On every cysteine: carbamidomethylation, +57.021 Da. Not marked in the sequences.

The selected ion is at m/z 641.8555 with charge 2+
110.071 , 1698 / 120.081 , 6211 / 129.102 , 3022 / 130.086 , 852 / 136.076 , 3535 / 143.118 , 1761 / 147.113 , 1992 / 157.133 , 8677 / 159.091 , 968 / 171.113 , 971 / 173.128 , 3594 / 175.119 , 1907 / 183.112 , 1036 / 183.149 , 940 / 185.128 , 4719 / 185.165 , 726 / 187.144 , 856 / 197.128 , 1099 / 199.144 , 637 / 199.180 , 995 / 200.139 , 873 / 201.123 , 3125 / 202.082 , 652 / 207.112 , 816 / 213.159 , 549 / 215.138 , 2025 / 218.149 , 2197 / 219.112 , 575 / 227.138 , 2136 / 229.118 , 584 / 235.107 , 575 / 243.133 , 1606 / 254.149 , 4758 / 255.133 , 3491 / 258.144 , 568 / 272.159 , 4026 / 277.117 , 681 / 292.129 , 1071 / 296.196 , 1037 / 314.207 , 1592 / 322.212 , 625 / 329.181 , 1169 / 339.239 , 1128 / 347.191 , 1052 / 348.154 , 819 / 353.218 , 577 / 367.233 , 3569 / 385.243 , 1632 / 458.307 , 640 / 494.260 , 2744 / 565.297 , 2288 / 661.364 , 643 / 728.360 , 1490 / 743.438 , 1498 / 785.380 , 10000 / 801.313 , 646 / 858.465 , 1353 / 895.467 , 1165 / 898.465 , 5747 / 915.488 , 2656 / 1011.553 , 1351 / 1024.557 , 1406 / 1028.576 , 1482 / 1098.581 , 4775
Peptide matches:
1. AISLLGYAFEAK | near certain
Modifications: none; Formula: C61H95N13O17; Monoisotopic mass: 1281.6969 Da; Mass error: -0.3 ppm; Matched intensity: 69%; Cleavages seen: 10 of 11; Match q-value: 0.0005; Neutral mass: 1281.696 Da
Annotated peaks: 120.081 imm. F | 129.102 y1-H2O | 130.086 y1-NH3 | 136.076 imm. Y | 143.118 int(LG-CO) | 147.113 y1 | 157.133 a2 | 171.113 int(LG) | 185.128 b2 | 200.139 y2-H2O | 201.123 y2-NH3 | 207.112 int(YA-CO) | 218.149 y2 | 219.112 int(AF) | 235.107 int(YA) | 254.149 b3-H2O | 272.159 b3 | 277.117 int(FE) | 292.129 int(GYA) | 296.196 int(ISL-H2O) | 314.207 int(ISL) | 329.181 y3-H2O | 347.191 y3 | 348.154 int(AFE) | 367.233 b4-H2O | 385.243 b4 | 494.260 y4 | 565.297 y5 | 728.360 y6 | 785.380 y7 | 898.465 y8 | 1011.553 y9 | 1098.581 y10

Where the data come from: Recorded for this sample: organism: microbial mat metagenome (Epsilon- and Gammaproteobacteria); material: filamentous microbial biofilm; setting: shallow-water marine gas vent, about 3 m depth; extract: total protein, Laemmli buffer and urea, in-gel trypsin digest; method: label-free nanoLC-MS/MS, C18, Q Exactive HF, data-dependent acquisition. The enzyme used for digestion was trypsin.